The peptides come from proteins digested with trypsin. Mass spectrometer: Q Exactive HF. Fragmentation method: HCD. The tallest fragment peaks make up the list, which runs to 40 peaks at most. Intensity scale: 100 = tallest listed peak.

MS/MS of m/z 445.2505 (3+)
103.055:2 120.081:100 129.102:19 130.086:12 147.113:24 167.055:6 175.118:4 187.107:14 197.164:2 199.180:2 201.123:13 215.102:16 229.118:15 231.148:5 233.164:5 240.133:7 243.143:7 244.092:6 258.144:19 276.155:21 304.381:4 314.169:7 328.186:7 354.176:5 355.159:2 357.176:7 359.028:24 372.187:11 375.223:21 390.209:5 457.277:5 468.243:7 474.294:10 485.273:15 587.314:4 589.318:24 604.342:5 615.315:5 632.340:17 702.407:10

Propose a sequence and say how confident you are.
KNEIFLDVVEK
Chance of being right: 99%

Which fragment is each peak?
120.081: imm. F
129.102: y1-H2O
130.086: y1-NH3
147.113: y1
187.107: int(DV-CO)
201.123: int(LD-CO)
215.102: int(DV)
229.118: int(LD)
243.143: b2
244.092: int(NE)
258.144: y2-H2O
276.155: y2
314.169: int(DVV)
328.186: int(LDV)
354.176: b3-H2O
355.159: b3-NH3
357.176: int(NEI)
372.187: b3
375.223: y3
457.277: a4
468.243: b4-NH3
474.294: y4
485.273: b4
589.318: y5
604.342: a5
615.315: b5-NH3
632.340: b5
702.407: y6

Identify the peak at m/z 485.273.
For m/z 485.273, the assignment is b4: the first 4 residues (KNEI), charge 1+.

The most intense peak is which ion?
That's imm. F at m/z 120.081, in other words the immonium ion of phenylalanine.

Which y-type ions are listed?
y1, y2, y3, y4, y5 and y6.

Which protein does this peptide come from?
MHD domain-containing protein (PCOR1329_LOCUS22289, A0ABN9RQT0, Prorocentrum cordatum), residues 168 to 178.